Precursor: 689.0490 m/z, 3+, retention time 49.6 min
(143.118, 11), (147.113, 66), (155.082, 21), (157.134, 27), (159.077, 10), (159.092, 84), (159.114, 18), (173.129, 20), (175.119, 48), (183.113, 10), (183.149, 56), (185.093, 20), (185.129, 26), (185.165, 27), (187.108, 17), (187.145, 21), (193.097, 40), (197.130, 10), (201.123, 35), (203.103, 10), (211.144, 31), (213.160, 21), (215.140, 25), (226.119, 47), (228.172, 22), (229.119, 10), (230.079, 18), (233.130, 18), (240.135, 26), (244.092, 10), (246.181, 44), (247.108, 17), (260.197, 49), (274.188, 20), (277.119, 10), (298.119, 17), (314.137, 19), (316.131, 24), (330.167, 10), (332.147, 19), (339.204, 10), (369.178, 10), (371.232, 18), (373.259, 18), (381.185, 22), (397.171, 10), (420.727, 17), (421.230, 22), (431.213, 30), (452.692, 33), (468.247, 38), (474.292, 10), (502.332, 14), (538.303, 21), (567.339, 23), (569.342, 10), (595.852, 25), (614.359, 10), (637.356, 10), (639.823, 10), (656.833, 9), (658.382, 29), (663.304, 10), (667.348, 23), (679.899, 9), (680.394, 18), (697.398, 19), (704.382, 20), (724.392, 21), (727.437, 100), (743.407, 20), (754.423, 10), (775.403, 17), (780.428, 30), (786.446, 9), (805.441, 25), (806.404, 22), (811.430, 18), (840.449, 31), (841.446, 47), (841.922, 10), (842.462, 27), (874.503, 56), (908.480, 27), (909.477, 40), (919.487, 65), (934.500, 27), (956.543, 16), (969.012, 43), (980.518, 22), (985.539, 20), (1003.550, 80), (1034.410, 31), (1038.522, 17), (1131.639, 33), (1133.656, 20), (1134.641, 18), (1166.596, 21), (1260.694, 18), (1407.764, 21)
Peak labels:
y(1) +K: 147.113
y(2) +I: 260.197
y(4) +LE: 502.332
y(6) +PQ: 727.437
y(7) +F: 874.503
y(8) +E: 1003.550
y(9) +K: 1131.639
y(10) +E: 1260.694
y(11) +F: 1407.764
y(11) 2+: 704.382
y(15) 2+: 919.487
y(16) 2+ +V: 969.012
b(2) +KV: 228.172
b(6): 658.382
b(7) +F: 805.441
b(8) +E: 934.500
y(3)-H2O: 371.232
y(8)-H2O: 985.539
b(2)-NH3: 211.144
TTE-H2O internal: 314.137
TEV internal: 330.167
TTE internal: 332.147
PQL internal: 339.204
VTTE internal: 431.213
PQLE internal: 468.247
Top hit: KVTTEVFEKEFPQLEIK - 0.99
Formula: C96H153N21O29; Cleavages seen: 11 of 16; Order not fixed by the main ion series: T3-V6, P12-Q13, L14-E15

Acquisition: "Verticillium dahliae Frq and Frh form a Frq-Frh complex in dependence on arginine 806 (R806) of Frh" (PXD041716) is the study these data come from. The sample under study is from Verticillium dahliae JR2. Sample conditions: strain: JR2; material: mycelium; medium: simulated xylem medium (liquid); time: 2 days. Proteins were cut into peptides with trypsin. How were the spectra acquired? On Q Exactive HF, using HCD.